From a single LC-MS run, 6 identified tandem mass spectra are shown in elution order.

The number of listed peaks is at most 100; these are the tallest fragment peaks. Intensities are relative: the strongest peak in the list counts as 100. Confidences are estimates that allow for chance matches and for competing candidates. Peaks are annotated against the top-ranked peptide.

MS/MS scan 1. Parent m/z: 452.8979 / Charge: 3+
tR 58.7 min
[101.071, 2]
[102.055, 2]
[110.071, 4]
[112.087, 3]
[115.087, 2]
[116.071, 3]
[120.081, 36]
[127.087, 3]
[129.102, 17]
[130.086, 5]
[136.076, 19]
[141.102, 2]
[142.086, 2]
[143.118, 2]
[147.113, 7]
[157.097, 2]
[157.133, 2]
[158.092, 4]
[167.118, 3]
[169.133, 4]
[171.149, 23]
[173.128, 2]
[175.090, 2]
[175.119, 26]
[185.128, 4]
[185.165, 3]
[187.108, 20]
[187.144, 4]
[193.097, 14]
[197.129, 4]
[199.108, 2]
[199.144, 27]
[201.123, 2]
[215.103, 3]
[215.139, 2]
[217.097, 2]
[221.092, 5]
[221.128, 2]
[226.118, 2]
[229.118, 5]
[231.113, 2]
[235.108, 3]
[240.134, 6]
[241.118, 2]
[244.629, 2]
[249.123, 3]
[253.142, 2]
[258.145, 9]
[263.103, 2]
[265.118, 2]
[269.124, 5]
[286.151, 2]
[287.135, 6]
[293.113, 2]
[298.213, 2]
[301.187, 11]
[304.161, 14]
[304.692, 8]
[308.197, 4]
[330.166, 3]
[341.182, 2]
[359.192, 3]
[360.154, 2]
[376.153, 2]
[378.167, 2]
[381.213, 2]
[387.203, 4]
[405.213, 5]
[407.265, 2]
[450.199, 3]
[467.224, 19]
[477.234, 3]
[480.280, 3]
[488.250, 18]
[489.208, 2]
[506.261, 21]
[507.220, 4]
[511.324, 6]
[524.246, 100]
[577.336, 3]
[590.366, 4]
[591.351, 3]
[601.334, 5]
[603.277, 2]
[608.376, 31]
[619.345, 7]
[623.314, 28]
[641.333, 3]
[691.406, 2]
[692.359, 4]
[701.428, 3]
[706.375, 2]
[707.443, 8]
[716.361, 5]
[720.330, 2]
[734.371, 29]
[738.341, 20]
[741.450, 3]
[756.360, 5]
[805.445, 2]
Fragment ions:
175.119 y1
304.161 y2
467.224 y3
524.246 y4
623.314 y5
738.341 y6
258.145 b2
405.213 b3
506.261 b4
619.345 b5
734.371 b6
158.092 y1-NH3
286.151 y2-H2O
287.135 y2-NH3
450.199 y3-NH3
507.220 y4-NH3
720.330 y6-H2O
240.134 b2-H2O
241.118 b2-NH3
387.203 b3-H2O
488.250 b4-H2O
244.629 b4-H2O 2+
601.334 b5-H2O
716.361 b6-H2O
591.351 a5
706.375 a6
129.102 int. VG-CO
157.097 int. VG
187.108 int. DV-CO
187.144 int. TI-CO
193.097 int. GY-CO
197.129 int. TI-H2O
201.123 int. ID-CO
215.103 int. DV
215.139 int. TI
221.092 int. GY
221.128 int. FT-CO
229.118 int. ID
231.113 int. FT-H2O
249.123 int. FT
265.118 int. YE-CO
293.113 int. YE
330.166 int. TID
360.154 int. EFT-H2O
378.167 int. EFT
477.234 int. FTID
102.055 imm(E)
112.087 imm(R-NH3)
120.081 imm(F)
136.076 imm(Y)
What it could be:
1. KEFTIDVGYER - 0.99
Formula: C61H93N15O20 | Theoretical neutral mass: 1355.6721 Da | Observed mass: 1355.672 Da
Likely also present: VVVPPLPGK (2+, m/z 453.29): y1 147.113, b2 199.144, b3 298.213, y3 301.187, y5 511.324, y6 608.376, y7 707.443

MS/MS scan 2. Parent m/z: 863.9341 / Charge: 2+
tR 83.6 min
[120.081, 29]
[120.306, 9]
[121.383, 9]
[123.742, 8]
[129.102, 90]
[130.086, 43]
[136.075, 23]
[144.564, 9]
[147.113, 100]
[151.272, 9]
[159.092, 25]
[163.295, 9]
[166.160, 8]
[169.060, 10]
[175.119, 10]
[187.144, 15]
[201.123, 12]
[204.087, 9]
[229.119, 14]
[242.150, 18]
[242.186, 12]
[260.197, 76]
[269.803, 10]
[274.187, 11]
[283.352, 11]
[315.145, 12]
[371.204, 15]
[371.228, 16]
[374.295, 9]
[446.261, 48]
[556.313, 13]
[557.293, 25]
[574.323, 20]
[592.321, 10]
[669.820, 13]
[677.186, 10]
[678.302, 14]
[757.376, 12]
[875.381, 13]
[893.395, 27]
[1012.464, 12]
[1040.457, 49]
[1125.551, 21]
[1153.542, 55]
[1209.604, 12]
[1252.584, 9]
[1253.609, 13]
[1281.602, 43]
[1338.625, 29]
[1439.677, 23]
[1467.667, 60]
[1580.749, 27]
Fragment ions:
147.113 y1
260.197 y2
446.261 y4
574.323 y5
1209.604 y10
371.204 b3
678.302 b5
893.395 b7
1040.457 b8
1153.542 b9
1281.602 b10
1338.625 b11
669.820 b11 2+
1467.667 b12
1580.749 b13
129.102 y1-H2O
130.086 y1-NH3
242.186 y2-H2O
371.228 y3-H2O
556.313 y5-H2O
557.293 y5-NH3
875.381 b7-H2O
1012.464 a8
1125.551 a9
1253.609 a10
1439.677 a12
242.150 int. LQ
120.081 imm(F)
What it could be:
1. VRDFC(+57.02)QSFLQGELK - 0.99
Formula: C76H119N21O23S | Theoretical neutral mass: 1725.8508 Da | Observed mass: 1725.854 Da

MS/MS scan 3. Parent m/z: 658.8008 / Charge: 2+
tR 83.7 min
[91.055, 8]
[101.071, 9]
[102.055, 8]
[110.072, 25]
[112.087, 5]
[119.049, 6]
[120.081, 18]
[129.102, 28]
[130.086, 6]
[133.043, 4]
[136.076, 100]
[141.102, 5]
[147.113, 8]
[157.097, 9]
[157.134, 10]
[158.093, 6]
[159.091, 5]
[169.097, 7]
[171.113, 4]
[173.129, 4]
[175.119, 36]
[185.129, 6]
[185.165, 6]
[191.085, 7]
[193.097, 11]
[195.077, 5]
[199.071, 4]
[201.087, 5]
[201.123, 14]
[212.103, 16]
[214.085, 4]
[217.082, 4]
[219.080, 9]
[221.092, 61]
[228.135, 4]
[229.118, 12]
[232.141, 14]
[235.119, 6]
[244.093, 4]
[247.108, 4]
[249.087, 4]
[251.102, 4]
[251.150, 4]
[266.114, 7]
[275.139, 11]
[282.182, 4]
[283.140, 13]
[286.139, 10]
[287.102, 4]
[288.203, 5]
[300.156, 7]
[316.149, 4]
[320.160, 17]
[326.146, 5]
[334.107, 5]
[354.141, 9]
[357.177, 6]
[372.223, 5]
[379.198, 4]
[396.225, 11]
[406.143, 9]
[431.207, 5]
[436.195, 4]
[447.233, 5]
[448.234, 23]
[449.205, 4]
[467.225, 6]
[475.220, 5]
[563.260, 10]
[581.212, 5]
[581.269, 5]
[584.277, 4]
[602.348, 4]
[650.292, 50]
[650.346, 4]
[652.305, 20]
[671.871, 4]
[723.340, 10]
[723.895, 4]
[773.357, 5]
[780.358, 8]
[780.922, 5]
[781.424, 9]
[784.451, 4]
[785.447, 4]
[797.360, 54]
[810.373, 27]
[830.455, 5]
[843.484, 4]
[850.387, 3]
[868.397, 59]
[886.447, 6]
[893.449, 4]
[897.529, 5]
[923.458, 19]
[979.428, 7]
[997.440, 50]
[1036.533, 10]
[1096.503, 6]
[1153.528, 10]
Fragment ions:
175.119 y1
288.203 y2
448.234 y3
563.260 y4
650.292 y5
797.360 y6
868.397 y7
997.440 y8
1096.503 y9
1153.528 y10
221.092 b2
320.160 b3
449.205 b4
158.093 y1-NH3
431.207 y3-NH3
850.387 y7-H2O
979.428 y8-H2O
193.097 a2
129.102 int. GV-CO
157.097 int. GV
201.087 int. EA
201.123 int. VE-CO
229.118 int. VE
286.139 int. GVE
300.156 int. VEA
357.177 int. GVEA
102.055 imm(E)
112.087 imm(R-NH3)
120.081 imm(F)
133.043 imm(C(cam))
136.076 imm(Y)
What it could be:
1. YGVEAFSDC(+57.02)LR - 0.99
Formula: C57H85N15O19S | Theoretical neutral mass: 1315.5867 Da | Observed mass: 1315.587 Da

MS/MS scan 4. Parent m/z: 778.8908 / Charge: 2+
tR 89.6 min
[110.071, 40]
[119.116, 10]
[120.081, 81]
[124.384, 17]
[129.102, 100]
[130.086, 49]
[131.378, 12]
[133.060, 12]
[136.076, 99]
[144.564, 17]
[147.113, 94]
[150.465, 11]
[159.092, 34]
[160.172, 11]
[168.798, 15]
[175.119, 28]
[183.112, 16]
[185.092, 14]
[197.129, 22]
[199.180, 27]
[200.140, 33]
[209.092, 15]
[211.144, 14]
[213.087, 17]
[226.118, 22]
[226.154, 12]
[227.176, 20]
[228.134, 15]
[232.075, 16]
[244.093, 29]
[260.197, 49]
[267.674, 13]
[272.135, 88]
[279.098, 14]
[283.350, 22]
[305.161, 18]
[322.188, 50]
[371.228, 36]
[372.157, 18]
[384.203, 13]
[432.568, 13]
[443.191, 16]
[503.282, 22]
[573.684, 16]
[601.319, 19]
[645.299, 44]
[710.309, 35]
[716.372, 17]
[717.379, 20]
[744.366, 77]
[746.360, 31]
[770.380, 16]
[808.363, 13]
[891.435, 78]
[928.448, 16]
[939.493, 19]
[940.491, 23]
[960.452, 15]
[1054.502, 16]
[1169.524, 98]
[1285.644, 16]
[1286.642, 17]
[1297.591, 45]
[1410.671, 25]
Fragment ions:
147.113 y1
260.197 y2
503.282 y4
1285.644 y10
272.135 b2
645.299 b5
744.366 b6
891.435 b7
1054.502 b8
1169.524 b9
1297.591 b10
1410.671 b11
129.102 y1-H2O
130.086 y1-NH3
371.228 y3-NH3
716.372 a6
770.380 precursor-NH3 2+
185.092 int. DP-CO
213.087 int. DP
244.093 int. DQ
279.098 int. YD
120.081 imm(F)
136.076 imm(Y)
1286.642 y10 13C
What it could be:
1. RDPEFVFYDQLK - 0.99
Formula: C73H105N17O21 | Theoretical neutral mass: 1555.7671 Da | Observed mass: 1555.767 Da

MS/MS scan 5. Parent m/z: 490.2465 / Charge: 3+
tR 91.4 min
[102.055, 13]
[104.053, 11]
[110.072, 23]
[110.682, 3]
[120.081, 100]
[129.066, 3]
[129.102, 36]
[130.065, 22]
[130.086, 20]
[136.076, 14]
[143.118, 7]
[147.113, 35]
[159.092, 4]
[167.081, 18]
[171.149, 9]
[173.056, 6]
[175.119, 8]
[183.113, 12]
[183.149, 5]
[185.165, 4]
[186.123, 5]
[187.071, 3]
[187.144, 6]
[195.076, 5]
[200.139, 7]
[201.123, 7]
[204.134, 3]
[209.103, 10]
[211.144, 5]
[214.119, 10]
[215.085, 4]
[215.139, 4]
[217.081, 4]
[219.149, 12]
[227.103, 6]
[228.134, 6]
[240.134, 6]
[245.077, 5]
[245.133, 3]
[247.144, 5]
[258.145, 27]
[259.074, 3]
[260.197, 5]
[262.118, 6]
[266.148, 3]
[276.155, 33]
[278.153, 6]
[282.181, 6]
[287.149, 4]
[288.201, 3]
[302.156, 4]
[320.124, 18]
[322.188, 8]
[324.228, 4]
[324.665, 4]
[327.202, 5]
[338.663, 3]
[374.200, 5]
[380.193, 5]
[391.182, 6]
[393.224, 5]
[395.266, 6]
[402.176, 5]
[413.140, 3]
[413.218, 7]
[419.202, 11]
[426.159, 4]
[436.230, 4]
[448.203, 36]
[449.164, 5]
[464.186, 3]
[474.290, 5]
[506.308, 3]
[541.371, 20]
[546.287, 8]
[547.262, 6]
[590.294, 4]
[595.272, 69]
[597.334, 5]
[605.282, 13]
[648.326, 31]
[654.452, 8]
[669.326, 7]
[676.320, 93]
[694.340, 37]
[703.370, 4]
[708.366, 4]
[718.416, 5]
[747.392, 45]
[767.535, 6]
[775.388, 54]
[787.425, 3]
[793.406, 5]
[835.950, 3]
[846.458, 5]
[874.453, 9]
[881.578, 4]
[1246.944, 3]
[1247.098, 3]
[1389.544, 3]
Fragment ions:
147.113 y1
276.155 y2
391.182 y3
448.203 y4
595.272 y5
694.340 y6
793.406 y7
419.202 b3
605.282 b4
676.320 b5
338.663 b5 2+
775.388 b6
874.453 b7
129.102 y1-H2O
130.086 y1-NH3
258.145 y2-H2O
287.149 b2-NH3
402.176 b3-NH3
648.326 a5
747.392 a6
846.458 a7
173.056 int. GD
217.081 int. DE-CO
219.149 int. VF-CO
245.077 int. DE
247.144 int. VF
320.124 int. FGD
449.164 int. FGDE
102.055 imm(E)
120.081 imm(F)
159.092 imm(W)
What it could be:
1. FRDWAVVFGDEK - 0.99
Formula: C69H97N17O19 | Theoretical neutral mass: 1467.7147 Da | Observed mass: 1467.718 Da

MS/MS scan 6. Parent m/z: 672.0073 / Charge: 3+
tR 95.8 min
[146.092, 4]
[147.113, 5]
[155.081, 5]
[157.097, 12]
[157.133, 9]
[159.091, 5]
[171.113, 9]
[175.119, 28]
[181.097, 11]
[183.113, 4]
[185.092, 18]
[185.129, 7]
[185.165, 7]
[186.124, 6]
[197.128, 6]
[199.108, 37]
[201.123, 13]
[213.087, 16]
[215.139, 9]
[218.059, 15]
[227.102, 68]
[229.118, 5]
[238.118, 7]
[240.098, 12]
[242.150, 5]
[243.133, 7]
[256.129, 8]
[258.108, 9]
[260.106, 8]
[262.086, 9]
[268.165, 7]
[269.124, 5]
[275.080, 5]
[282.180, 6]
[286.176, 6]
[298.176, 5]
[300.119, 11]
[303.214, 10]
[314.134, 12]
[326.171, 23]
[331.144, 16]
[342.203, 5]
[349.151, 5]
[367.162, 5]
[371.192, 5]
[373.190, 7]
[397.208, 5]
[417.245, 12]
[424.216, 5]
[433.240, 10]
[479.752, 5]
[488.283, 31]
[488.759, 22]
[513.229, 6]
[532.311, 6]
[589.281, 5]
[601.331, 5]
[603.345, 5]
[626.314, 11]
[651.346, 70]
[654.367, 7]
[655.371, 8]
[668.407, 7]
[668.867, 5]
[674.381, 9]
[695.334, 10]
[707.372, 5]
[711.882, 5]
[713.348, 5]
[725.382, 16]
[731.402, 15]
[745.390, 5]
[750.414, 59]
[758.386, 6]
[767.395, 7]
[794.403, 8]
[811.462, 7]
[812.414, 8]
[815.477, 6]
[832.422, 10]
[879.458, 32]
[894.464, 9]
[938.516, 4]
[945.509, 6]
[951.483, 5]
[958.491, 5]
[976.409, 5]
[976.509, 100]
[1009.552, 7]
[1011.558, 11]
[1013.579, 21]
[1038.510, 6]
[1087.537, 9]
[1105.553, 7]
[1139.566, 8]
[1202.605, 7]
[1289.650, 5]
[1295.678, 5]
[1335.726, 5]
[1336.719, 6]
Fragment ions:
175.119 y1
417.245 y3
488.283 y4
651.346 y5
750.414 y6
879.458 y7
976.509 y8
488.759 y8 2+
1105.553 y9
1202.605 y10
155.081 b2
256.129 b3
513.229 b5
626.314 b6
725.382 b7
812.414 b8
1038.510 b10
958.491 y8-H2O
479.752 y8-H2O 2+
1087.537 y9-H2O
238.118 b3-H2O
367.162 b4-H2O
707.372 b7-H2O
794.403 b8-H2O
157.097 int. SP-CO
157.133 int. AI-CO
171.113 int. PT-CO
181.097 int. PT-H2O
185.092 int. SP
185.129 int. AI
199.108 int. PT
201.123 int. EV-CO
227.102 int. PE
229.118 int. EV
240.098 int. EQ-H2O
242.150 int. QL
243.133 int. IE
258.108 int. EQ
314.134 int. SPE
326.171 int. PEV
371.192 int. EQL
What it could be:
1. GPTEQLVSPEPEVYAIER - 0.99
Formula: C89H140N22O31 | Theoretical neutral mass: 2013.0055 Da | Observed mass: 2013.000 Da
Likely also present: ITALLSPELC(+57.02)VK (2+, m/z 672.38): y1 147.113, b2 215.139, b3 286.176, y6 745.390, y7 832.422, y8 945.509

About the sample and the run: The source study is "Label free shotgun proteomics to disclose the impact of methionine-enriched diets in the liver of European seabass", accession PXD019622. Sample source (organism): Dicentrarchus labrax. The sample: material: liver; time: 85 days of feeding. Peptides were generated by digestion with trypsin. Source instrument: Q Exactive.